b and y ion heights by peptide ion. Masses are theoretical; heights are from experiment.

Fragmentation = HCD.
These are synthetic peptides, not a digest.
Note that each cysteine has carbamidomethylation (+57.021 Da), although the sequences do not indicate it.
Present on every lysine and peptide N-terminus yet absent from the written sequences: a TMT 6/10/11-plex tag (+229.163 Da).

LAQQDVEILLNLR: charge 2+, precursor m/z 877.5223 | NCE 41
[175.119,700] y1
[288.203,100] y2
[343.254,1000] b1
[402.246,130] y3
[414.291,450] b2
[515.330,150] y4
[542.350,370] b3
[628.414,160] y5
[670.409,160] b4
[741.498,280] y6
[785.435,820] b5
[870.541,140] y7
[884.504,240] b6
[969.609,580] y8
[1013.547,830] b7
[1084.636,110] y9
[1126.631,300] b8
[1212.695,90] y10
[1239.715,70] b9
[1340.753,100] y11
[1411.790,310] y12

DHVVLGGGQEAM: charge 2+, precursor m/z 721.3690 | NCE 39
[150.058,250] y1
[221.095,70] y2
[345.197,400] b1
[425.753,70] b6^2+
[454.264,240] b7^2+
[482.256,1000] b2
[482.774,40] b8^2+
[546.804,20] b9^2+
[581.324,650] b3
[680.393,340] b4
[793.477,80] b5
[850.498,30] b6
[907.520,30] b7
[964.541,40] b8

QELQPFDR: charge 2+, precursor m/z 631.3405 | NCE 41
[175.119,1000] y1
[290.146,60] y2
[358.229,300] b1
[437.214,20] y3
[487.271,810] b2
[534.267,290] y4
[600.355,540] b3
[662.326,50] y5
[728.414,550] b4
[775.410,210] y6
[825.467,10] b5
[904.452,120] y7
[972.535,20] b6

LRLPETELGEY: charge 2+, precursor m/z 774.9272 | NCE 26
[182.081,60] y1
[311.124,20] y2
[343.254,20] b1
[368.145,30] y3
[419.771,40] b5^2+
[470.295,20] b6^2+
[481.229,30] y4
[499.355,30] b2
[534.816,170] b7^2+
[591.358,220] b8^2+
[612.439,40] b3
[619.869,160] b9^2+
[684.390,1000] b10^2+
[711.320,10] y6
[838.535,30] b5
[937.415,40] y8
[939.582,20] b6
[1050.499,10] y9
[1068.625,100] b7
[1181.709,90] b8
[1206.600,20] y10
[1238.731,60] b9
[1367.773,40] b10